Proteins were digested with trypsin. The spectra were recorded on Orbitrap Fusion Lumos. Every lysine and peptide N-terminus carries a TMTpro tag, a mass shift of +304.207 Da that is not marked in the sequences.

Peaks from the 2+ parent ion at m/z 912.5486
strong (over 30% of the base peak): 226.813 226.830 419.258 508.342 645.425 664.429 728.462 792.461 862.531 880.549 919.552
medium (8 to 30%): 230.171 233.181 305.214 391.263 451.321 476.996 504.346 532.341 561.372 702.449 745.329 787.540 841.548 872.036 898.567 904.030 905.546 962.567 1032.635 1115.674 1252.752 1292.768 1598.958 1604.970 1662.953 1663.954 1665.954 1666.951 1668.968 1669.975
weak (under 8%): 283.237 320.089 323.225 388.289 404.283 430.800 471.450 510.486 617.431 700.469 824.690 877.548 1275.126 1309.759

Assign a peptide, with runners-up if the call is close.
NILM[+15.9949]IGPTGVGK - 0.99

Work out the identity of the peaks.
y1 +K (451.321) | y2 +G (508.342) | y4 +GV (664.429) | y6 +PT (862.531) | y7 +G (919.552) | y8 +I (1032.635) | b1 +N (419.258) | b2 +I (532.341) | b3 +L (645.425) | b4 +M[+15.9949] (792.461) | b5 +I (905.546) | b6 +G (962.567) | y9-CH4SO (1115.674) | b4-CH4SO (728.462) | b5-CH4SO (841.548) | b6-CH4SO (898.567) | b10-CH4SO (1252.752) | a1 (391.263) | a2 (504.346) | a3 (617.431) | a5 (877.548) | precursor-CH4SO^2+ (880.549) | precursor-NH3^2+ (904.030) | whole tag (305.214)